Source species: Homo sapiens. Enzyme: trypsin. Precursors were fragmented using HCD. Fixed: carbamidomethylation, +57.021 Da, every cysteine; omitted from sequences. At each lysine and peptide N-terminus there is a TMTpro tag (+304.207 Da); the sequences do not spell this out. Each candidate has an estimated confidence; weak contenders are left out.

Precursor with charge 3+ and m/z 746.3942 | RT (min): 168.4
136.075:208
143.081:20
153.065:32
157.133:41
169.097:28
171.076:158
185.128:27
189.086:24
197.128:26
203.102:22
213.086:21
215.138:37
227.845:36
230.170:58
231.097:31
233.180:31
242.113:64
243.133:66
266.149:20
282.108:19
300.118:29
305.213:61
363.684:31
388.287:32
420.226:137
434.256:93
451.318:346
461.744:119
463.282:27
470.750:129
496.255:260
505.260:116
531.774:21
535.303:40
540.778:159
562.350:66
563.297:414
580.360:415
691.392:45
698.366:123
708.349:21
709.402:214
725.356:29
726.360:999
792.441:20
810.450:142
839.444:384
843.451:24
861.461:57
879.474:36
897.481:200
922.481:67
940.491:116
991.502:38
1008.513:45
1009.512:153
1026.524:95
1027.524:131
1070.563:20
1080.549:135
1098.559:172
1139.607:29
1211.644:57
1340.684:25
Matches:
1. EEYITSALESTEEK 99%
Mods: only the fixed ones
Molecular formula: C85[13C]14H159N17[15N]4O36
Matched intensity: 78%
Bonds covered: 13 of 13
From protein: Kinesin-like protein KIF11 (KIF11, P52732)
Assignments:
136.075 imm. Y
157.133 internal-AL-CO
171.076 internal-TS-H2O
185.128 internal-AL
189.086 internal-TS
197.128 internal-IT-H2O
203.102 internal-TE-CO
213.086 internal-TE-H2O
215.138 internal-IT
231.097 internal-TE
243.133 internal-LE
305.213 intact tag
434.256 b1
451.318 y1
535.303 a2
562.350 y2-H2O
563.297 b2
580.360 y2
691.392 y3-H2O
698.366 a3
708.349 b3-H2O
709.402 y3
726.360 b3
792.441 y4-H2O
810.450 y4
839.444 b4
879.474 y5-H2O
897.481 y5
922.481 b5-H2O
940.491 b5
1008.513 y6-H2O
1009.512 b6-H2O
1026.524 y6
1027.524 b6
1070.563 a7
1080.549 b7-H2O
1098.559 b7
1139.607 y7
1211.644 b8
1340.684 b9